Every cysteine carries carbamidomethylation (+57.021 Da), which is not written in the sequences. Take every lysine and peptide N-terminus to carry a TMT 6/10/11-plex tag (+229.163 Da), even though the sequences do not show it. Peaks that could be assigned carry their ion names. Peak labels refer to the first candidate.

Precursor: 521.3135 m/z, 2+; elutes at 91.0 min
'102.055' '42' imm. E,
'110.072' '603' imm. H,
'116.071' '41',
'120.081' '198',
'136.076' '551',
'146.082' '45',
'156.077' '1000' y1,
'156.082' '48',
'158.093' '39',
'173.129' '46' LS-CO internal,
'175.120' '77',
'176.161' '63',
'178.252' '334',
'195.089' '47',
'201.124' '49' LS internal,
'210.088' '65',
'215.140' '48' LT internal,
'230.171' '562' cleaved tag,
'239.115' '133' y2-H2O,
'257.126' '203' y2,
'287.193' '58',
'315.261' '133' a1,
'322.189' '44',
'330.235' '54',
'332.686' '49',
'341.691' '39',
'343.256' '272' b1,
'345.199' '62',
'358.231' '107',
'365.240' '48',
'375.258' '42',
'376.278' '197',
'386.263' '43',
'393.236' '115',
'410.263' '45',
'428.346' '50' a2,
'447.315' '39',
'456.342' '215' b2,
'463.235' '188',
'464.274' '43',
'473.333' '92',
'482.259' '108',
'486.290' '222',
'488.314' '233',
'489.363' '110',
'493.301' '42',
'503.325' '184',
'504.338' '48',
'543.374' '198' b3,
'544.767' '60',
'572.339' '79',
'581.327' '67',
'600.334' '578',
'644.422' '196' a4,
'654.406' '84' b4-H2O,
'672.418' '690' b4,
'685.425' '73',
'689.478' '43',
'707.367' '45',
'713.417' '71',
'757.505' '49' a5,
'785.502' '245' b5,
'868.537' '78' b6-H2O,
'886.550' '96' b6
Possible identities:
- LLSELTH (0.99)
Modified residues: only the fixed ones
Formula: C44[13C]4H81N10[15N]O14
Bonds covered: 6 of 6
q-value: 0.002
From protein: Heat-inducible transcription repressor HrcA (hrcA, B8FUN6)
Protein positions: 114-120
Residues whose order the peaks leave open: none

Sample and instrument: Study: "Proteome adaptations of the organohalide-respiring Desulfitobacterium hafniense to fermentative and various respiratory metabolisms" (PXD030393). Sample source (organism): Desulfitobacterium hafniense DCB-2. Protease used: trypsin. For these measurements the instrument was Orbitrap Fusion Lumos and fragmentation was done by HCD.